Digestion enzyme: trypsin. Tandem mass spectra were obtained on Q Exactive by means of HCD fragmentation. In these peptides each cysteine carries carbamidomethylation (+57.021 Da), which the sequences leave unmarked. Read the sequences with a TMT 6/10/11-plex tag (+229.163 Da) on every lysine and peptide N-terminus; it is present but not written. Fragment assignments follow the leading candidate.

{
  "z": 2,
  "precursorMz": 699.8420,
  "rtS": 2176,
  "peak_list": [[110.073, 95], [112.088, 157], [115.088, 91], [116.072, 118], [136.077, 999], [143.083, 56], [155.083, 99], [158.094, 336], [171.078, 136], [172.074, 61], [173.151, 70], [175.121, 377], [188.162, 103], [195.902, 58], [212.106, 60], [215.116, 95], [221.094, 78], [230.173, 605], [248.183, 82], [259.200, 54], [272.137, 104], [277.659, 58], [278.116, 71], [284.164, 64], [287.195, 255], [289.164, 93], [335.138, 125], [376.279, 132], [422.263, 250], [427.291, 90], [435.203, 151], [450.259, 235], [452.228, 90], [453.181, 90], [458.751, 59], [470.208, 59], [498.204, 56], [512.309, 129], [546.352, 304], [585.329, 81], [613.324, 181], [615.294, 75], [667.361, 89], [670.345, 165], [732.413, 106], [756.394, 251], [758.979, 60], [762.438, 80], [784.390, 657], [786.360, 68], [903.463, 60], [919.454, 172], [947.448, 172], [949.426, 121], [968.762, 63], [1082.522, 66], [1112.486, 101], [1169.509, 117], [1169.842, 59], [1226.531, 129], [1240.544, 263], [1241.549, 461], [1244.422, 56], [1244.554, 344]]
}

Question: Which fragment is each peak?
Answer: {"112.088": "imm. R-NH3", "136.077": "imm. Y", "158.094": "y1-NH3", "172.074": "internal GN", "175.121": "y1", "215.116": "y2-NH3", "221.094": "internal YG", "230.173": "tag ion", "259.200": "a1", "272.137": "y3-NH3", "278.116": "internal NY", "287.195": "b1", "289.164": "y3", "335.138": "internal YGN", "422.263": "a2", "435.203": "y4-NH3", "450.259": "b2", "452.228": "y4", "498.204": "internal YYGN", "585.329": "a3", "613.324": "b3", "615.294": "y5", "670.345": "b4", "756.394": "a5", "784.390": "b5", "786.360": "y7", "919.454": "a6", "947.448": "b6", "949.426": "y8", "1112.486": "y9"}

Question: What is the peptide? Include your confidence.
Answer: GYYGNYYGGR (prob. 99%)

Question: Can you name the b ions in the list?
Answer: b1, b2, b3, b4, b5 and b6.

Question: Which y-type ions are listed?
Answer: y1, y3, y4, y5, y7, y8 and y9.

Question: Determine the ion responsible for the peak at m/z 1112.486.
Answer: For m/z 1112.486, the assignment is y9: the last 9 residues (YYGNYYGGR), charge 1+.